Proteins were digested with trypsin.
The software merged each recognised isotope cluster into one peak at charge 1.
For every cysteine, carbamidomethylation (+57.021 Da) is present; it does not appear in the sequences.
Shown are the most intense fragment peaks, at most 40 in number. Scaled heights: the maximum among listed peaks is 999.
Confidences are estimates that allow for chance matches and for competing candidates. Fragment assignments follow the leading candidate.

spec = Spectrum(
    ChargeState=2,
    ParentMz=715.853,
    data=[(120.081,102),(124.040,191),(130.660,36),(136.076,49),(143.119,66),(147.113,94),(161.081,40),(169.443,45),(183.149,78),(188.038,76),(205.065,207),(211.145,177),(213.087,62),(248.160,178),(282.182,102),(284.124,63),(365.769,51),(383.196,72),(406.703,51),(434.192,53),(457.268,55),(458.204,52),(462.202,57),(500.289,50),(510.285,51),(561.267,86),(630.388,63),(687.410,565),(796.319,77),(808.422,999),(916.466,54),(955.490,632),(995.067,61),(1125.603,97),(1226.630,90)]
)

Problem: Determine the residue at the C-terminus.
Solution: Residue: lysine (K).

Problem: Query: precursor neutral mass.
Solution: 1429.691 Da, calculated as (m/z − 1.00728) × 2.

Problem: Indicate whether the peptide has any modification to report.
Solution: Yes, it is modified: oxidation on M2.

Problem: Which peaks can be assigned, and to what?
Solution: 147.113 y1; 248.160 y2; 510.285 y4; 808.422 y7; 955.490 y8; 1125.603 y10; 1226.630 y11; 205.065 b2; 458.204 b5-H2O; 462.202 internal-PSNY; 561.267 internal-PSNYV; 120.081 Imm-F; 136.076 Imm-Y

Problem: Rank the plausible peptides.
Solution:
1) GM[Oxidation]TGLFPSNYVTK, 0.99

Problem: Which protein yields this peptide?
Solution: Intersectin-2-like isoform X1 (LOC118280928, A0A9R0E0C9, Spodoptera frugiperda), residues 1156 to 1168 (not unique: other genes encoding it, 3).

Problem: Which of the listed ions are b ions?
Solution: b2.

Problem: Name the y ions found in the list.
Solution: y1, y2, y4, y7, y8, y10 and y11.

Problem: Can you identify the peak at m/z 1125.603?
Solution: m/z 1125.603 is y10: the last 10 residues (GLFPSNYVTK), charge 1+.